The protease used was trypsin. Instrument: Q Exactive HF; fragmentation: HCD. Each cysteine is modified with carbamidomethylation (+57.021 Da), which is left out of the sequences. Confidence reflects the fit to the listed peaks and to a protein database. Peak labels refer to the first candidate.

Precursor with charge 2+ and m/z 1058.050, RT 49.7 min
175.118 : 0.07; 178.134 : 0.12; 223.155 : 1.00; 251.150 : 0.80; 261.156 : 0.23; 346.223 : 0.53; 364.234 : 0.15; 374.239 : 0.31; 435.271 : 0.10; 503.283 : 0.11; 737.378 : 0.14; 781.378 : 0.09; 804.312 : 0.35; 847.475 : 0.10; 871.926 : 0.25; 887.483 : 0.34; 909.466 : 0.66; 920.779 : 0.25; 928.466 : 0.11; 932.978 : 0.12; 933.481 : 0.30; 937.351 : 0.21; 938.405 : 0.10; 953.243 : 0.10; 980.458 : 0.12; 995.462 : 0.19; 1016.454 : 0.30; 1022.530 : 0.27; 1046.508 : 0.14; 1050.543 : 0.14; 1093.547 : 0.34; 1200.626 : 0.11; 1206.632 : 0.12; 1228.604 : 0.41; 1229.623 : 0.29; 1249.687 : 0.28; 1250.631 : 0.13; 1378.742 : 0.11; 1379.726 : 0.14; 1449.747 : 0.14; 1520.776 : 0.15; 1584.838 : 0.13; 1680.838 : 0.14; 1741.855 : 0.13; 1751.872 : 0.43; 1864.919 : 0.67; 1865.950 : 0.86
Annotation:
m/z 223.155: a2
m/z 251.150: b2
m/z 1864.919: y18
m/z 909.466: y9
m/z 346.223: b3-H2O
m/z 1751.872: y17
m/z 1093.547: b10
m/z 374.239: y4
m/z 1249.687: y12
m/z 261.156: y3
m/z 1520.776: y15
m/z 364.234: b3
m/z 1680.838: y16
m/z 1449.747: y14
m/z 737.378: b7
m/z 1741.855: b16
m/z 980.458: b9
m/z 1206.632: b11
m/z 932.978: y18++
m/z 435.271: b4
Peptide matches:
- HILACAAENIIPSTVELGGK with a sodium ion in place of a proton (+21.982 Da); the site is not settled (90%)
Precursor neutral mass: 2114.085 Da